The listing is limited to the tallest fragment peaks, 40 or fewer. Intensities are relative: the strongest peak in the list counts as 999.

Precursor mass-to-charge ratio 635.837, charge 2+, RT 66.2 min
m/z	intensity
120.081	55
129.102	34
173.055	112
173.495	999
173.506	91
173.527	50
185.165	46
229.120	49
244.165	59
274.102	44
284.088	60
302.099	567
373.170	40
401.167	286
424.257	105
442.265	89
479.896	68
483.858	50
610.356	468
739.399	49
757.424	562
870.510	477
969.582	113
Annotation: 244.17: y2; 442.27: y4; 610.36: y6; 757.42: y7; 870.51: y8; 969.58: y9; 173.06: b2; 302.10: b3; 401.17: b4; 129.10: y1-H2O; 424.26: y4-H2O; 284.09: b3-H2O; 274.10: a3; 373.17: a4; 229.12: EV internal; 120.08: Imm-F
Leading candidate: DGEVIFPAPTPK
Confidence: very high
Not ruled out: n/a
Matched intensity: 70% | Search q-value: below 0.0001 | Measured neutral mass: 1269.659 Da | Order not shown by the fragments: D1-G2, P7-A8, P9-T10, P11-K12

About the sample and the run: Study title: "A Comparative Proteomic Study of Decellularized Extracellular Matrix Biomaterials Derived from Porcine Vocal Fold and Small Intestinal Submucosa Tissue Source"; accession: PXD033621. Species: Sus scrofa. Experimental condition: material: vocal fold; treatment: native (not decellularized). The protease here was trypsin. For these measurements the instrument was Orbitrap Fusion.